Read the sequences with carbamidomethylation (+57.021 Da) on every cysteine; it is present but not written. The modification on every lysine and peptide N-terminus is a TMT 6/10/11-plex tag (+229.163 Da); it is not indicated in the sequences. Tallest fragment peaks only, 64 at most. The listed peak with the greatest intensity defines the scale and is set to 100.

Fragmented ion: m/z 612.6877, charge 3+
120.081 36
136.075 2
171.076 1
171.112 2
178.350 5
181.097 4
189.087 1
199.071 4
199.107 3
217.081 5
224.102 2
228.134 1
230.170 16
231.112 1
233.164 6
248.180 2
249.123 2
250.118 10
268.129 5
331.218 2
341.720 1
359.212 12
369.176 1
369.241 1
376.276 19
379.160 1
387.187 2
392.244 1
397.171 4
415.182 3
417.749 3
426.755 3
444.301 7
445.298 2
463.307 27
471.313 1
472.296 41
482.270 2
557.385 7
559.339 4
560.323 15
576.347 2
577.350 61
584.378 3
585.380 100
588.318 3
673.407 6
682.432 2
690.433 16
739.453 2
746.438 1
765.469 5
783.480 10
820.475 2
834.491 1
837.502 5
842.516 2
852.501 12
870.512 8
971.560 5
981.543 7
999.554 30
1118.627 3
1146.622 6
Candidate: EIIPTSEFINSK
Reliability: 0.99
Monoisotopic mass: 1835.0446 Da; Matched intensity: 88%; Bonds covered: 11 of 11; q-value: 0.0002; Order not shown by the fragments: none
Peak labels:
ion	m/z
F immonium	120.081
internal TS-H2O	171.076
internal PT-CO	171.112
internal PT-H2O	181.097
internal TS	189.087
internal SE-H2O	199.071
internal PT	199.107
internal SE	217.081
internal IN	228.134
intact tag	230.170
a1	331.218
b1	359.212
y1	376.276
internal PTSE	415.182
a2	444.301
y2-H2O	445.298
y2	463.307
b2	472.296
a3	557.385
y3-H2O	559.339
y3-NH3	560.323
y3	577.350
b3	585.380
y4-NH3	673.407
b4	682.432
y4	690.433
b5-H2O	765.469
b5	783.480
y5-NH3	820.475
y5	837.502
a6	842.516
b6-H2O	852.501
b6	870.512
a7	971.560
b7-H2O	981.543
b7	999.554
a8	1118.627
b8	1146.622

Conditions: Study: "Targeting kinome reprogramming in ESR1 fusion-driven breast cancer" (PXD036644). Species listed for the study: Homo sapiens and Mus musculus. The sample: material: patient-derived xenograft tumor; clinical group: ER-positive breast cancer; fraction: 05. Protease used: trypsin. Run on LTQ Orbitrap, fragmented with HCD.